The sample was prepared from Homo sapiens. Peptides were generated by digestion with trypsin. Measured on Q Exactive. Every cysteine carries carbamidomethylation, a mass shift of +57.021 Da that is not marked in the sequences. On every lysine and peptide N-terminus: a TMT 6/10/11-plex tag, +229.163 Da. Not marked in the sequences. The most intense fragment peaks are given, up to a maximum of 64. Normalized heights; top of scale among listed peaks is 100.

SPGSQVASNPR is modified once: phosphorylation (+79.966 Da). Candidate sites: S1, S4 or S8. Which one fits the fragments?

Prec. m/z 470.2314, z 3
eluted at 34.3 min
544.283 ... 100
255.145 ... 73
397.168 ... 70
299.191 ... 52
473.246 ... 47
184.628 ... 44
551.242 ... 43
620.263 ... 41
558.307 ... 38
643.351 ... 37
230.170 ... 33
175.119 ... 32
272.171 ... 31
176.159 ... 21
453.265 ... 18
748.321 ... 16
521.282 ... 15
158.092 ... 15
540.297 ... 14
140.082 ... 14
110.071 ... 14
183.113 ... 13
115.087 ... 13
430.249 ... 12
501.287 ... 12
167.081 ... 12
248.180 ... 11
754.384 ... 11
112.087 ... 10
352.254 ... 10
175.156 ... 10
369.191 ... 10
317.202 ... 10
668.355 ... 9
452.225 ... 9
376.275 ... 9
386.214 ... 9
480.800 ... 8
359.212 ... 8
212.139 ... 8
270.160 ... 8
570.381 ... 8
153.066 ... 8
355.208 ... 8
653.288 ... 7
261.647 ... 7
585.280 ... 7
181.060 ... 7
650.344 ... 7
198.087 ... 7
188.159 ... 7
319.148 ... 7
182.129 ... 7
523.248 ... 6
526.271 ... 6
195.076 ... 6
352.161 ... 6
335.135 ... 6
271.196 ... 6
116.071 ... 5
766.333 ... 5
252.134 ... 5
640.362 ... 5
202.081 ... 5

Agreement with b1 at 397.168 and b3 at 551.242 is found for S1 but not for S4. S1 accounts for b1 at 397.168, y4 at 473.246 and y5 at 544.283, which S8 cannot do. The site turns out to be S1: S(+79.97)PGSQVASNPR.

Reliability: 99%
Interpreted peaks:
ion	m/z
y1	175.119
y2	272.171
y3	386.214
y4	473.246
y5	544.283
y6	643.351
b1	397.168
b3	551.242
b5	766.333
y1-NH3	158.092
y2-NH3	255.145
y3-NH3	369.191
y5-H2O	526.271
y7-NH3	754.384
b3-H3PO4	453.265
b4-H3PO4	540.297
b4-H2O	620.263
b5-H3PO4	668.355
b5-H2O	748.321
a3	523.248
internal SN	202.081
imm. R-NH3	112.087
intact tag	230.170